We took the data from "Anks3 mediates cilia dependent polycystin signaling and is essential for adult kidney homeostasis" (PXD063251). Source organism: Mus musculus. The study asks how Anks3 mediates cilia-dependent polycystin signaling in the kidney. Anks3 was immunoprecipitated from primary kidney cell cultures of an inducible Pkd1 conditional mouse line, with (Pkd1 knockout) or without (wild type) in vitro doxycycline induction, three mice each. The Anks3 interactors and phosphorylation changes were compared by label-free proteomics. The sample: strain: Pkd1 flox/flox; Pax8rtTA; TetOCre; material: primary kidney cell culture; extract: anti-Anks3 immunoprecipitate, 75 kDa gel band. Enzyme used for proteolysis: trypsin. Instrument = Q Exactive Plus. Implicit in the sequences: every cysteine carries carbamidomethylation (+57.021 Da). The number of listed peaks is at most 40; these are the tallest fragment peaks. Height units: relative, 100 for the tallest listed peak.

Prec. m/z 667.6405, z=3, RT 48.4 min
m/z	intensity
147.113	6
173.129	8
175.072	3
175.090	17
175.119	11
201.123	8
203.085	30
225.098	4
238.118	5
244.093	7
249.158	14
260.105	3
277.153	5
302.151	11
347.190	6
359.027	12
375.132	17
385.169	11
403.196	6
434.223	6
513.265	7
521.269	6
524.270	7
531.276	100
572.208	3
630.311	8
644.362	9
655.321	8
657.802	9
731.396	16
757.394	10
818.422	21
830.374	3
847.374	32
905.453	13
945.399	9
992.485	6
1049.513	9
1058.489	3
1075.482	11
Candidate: MAVTSSSGGSSGSSSSIPSAEK (0.99)
Calculated mass: 1999.9004 Da | Mass error: -0.4 ppm | Matched intensity: 61% | Cleavages seen: 13 of 21 | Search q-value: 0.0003 | Precursor neutral mass: 1999.900 Da
Matched peaks:
m/z 147.113: y1
m/z 173.129: int VT-CO
m/z 175.072: int SS
m/z 175.090: a2
m/z 201.123: int VT
m/z 203.085: b2
m/z 302.151: b3
m/z 347.190: y3
m/z 385.169: int PSAE
m/z 403.196: b4
m/z 434.223: y4
m/z 513.265: y5-H2O
m/z 531.276: y5
m/z 644.362: y6
m/z 731.396: y7
m/z 818.422: y8
m/z 905.453: y9
m/z 992.485: y10
m/z 1049.513: y11